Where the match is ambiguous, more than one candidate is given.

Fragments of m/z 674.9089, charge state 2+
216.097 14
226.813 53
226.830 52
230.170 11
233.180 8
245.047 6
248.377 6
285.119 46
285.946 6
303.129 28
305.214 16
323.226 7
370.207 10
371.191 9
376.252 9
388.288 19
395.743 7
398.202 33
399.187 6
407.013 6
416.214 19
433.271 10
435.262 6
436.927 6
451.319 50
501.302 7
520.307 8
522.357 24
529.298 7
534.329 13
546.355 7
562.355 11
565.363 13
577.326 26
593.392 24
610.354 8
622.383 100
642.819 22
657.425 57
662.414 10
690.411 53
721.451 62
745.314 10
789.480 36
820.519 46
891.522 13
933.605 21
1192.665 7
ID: TNSIIVVGNK[TMTpro]
Confidence: very strong
Molecular formula: C53[13C]7H106N14[15N]2O18 | Theoretical neutral mass: 1347.8047 Da | Intensity explained: 47% | Cleavages seen: 8 of 9 | Protein: General secretion pathway protein D (gspD, Q6MMM9) | Protein's organism: Bdellovibrio bacteriovorus | Precursor neutral mass: 1347.803 Da | Residues the ladder does not order: T1-N2
Peak annotations:
216.097 14 b2
226.813 53 none
226.830 52 none
230.170 11 none
233.180 8 none
245.047 6 none
248.377 6 none
285.119 46 b3-H2O
285.946 6 none
303.129 28 b3
305.214 16 intact tag
323.226 7 none
370.207 10 internal VVGN
371.191 9 none
376.252 9 none
388.288 19 none
395.743 7 none
398.202 33 b4-H2O
399.187 6 b4-NH3
407.013 6 none
416.214 19 b4
433.271 10 none
435.262 6 none
436.927 6 none
451.319 50 y1
501.302 7 a5
520.307 8 none
522.357 24 none
529.298 7 b5
534.329 13 none
546.355 7 none
562.355 11 none
565.363 13 y2
577.326 26 none
593.392 24 none
610.354 8 b6-H2O
622.383 100 y3
642.819 22 none
657.425 57 none
662.414 10 none
690.411 53 none
721.451 62 y4
745.314 10 none
789.480 36 none
820.519 46 y5
891.522 13 none
933.605 21 y6
1192.665 7 none

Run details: Digestion protease: trypsin. The spectra were recorded on Orbitrap Fusion Lumos.